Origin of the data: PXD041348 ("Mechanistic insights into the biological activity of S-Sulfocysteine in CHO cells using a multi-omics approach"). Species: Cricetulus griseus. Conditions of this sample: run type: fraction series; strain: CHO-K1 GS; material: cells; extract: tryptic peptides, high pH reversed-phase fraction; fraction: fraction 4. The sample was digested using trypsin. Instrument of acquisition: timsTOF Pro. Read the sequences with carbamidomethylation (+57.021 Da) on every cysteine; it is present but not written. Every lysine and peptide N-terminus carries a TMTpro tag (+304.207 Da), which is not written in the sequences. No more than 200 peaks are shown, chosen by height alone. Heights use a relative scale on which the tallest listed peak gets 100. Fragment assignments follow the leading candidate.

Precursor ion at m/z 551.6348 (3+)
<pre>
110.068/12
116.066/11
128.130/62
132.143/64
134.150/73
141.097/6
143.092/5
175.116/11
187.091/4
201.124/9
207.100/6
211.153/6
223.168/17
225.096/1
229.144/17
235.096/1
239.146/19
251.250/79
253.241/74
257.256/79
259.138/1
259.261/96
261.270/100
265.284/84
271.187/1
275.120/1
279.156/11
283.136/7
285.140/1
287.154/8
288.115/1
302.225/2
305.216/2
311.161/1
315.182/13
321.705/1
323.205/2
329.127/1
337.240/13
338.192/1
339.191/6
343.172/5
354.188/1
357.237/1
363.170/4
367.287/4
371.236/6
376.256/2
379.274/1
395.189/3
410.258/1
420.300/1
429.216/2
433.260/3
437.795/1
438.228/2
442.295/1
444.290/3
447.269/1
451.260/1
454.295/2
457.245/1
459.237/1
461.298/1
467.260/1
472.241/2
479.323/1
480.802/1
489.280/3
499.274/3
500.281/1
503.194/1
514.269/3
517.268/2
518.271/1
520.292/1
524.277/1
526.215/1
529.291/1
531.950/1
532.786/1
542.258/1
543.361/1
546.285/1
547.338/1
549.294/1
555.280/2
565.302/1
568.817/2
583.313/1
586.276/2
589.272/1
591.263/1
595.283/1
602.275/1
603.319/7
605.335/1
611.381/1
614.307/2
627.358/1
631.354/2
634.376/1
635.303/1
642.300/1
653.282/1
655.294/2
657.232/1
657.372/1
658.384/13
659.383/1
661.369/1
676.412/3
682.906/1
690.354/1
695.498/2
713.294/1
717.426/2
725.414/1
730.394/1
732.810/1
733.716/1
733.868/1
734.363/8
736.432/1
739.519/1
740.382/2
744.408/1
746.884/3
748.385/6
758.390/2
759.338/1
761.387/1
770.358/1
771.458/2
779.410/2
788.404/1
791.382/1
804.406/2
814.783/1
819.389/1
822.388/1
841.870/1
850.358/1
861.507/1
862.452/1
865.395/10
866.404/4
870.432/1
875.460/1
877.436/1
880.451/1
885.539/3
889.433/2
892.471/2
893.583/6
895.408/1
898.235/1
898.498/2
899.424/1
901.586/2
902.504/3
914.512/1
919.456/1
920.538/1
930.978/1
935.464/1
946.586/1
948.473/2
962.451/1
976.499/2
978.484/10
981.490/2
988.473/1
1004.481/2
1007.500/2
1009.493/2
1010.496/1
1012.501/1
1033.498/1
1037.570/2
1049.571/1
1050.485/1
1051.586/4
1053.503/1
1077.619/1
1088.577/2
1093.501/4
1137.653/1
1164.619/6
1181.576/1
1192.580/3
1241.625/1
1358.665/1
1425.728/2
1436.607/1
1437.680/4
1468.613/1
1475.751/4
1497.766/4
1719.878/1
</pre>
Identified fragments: y1 (175.116), y4 (489.280), y5 (603.319), y6 (734.363), y7 (865.395), y8 (978.484), y9 (1093.501), y10 (1192.580), b7 (1164.619), y2-NH3 (259.138), b2-NH3 (543.361), b3-NH3 (658.384), b4-NH3 (771.458), b5-NH3 (902.504), b5-H2O++ (451.260), b6-NH3++ (517.268), cleaved tag (305.216), reporter (128.130), reporter (132.143), reporter (134.150), b3-NH3 13C (659.383), y7 13C (866.404)
Leading candidate: RVDLMMNVNTR
Confidence: 90%
Precursor mass error: +0.2 ppm
Bond coverage: 8 of 10